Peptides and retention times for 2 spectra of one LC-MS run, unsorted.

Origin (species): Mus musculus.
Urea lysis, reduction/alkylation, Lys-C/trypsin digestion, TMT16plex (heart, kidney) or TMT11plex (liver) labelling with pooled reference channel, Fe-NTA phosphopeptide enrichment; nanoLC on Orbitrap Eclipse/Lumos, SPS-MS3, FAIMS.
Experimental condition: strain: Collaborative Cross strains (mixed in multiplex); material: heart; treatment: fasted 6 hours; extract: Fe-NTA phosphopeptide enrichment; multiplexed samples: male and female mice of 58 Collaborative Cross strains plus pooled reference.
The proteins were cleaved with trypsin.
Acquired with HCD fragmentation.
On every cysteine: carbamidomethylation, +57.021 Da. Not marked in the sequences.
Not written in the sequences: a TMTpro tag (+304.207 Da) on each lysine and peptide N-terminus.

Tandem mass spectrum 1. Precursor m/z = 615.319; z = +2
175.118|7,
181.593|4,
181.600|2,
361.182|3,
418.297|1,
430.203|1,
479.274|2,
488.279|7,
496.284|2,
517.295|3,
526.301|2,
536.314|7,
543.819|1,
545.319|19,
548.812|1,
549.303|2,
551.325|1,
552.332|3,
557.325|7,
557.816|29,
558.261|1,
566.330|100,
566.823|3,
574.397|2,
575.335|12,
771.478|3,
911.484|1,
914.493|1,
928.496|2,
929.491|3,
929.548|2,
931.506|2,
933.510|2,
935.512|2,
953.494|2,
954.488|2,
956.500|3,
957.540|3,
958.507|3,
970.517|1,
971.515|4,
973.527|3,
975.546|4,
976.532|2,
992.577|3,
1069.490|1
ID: LRQS(+79.97)GER
Confidence in the match: 98%
What each peak is: y1 at 175.118 | y3 at 361.182 | b1 at 418.297 | b2 at 574.397 | y4-H3PO4 at 430.203 | y5-H3PO4 at 558.261 | b4-H3PO4 at 771.478 | b6-H3PO4 at 957.540 | b6-H3PO4 2+ at 479.274 | precursor-H3PO4 2+ at 566.330
Elution time: 8.5 minutes

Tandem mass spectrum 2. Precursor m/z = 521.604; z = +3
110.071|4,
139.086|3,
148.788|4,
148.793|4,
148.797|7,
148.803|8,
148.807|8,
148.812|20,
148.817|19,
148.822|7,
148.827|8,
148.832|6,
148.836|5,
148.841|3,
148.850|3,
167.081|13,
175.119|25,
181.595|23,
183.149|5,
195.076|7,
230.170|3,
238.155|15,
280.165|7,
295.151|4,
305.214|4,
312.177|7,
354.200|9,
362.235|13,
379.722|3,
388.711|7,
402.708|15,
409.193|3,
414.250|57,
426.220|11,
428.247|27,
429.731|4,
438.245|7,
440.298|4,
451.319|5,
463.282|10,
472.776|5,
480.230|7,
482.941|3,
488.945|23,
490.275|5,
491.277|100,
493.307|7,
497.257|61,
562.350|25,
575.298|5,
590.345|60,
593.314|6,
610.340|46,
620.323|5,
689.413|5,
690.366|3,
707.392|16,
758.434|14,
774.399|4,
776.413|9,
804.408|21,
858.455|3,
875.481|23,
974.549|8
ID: GEVVS(+79.97)PLANHR
Confidence in the match: 99%
What each peak is: y1 at 175.119 | y2 at 312.177 | y3 at 426.220 | y4 at 497.257 | y5 at 610.340 | y6 at 707.392 | y6 2+ at 354.200 | b1 at 362.235 | b2 at 491.277 | b3 at 590.345 | b4 at 689.413 | y2-NH3 at 295.151 | y3-NH3 at 409.193 | y4-NH3 at 480.230 | y5-NH3 at 593.314 | y6-NH3 at 690.366 | y7-H3PO4 at 776.413 | y7-H3PO4 2+ at 388.711 | y8-H3PO4 at 875.481 | y8-H3PO4 2+ at 438.245 | y9-H3PO4 at 974.549 | b5-H3PO4 at 758.434 | a2 at 463.282 | a3 at 562.350 | precursor-H3PO4 3+ at 488.945 | imm H at 110.071 | cleaved tag at 305.214
Elution time: 34.8 minutes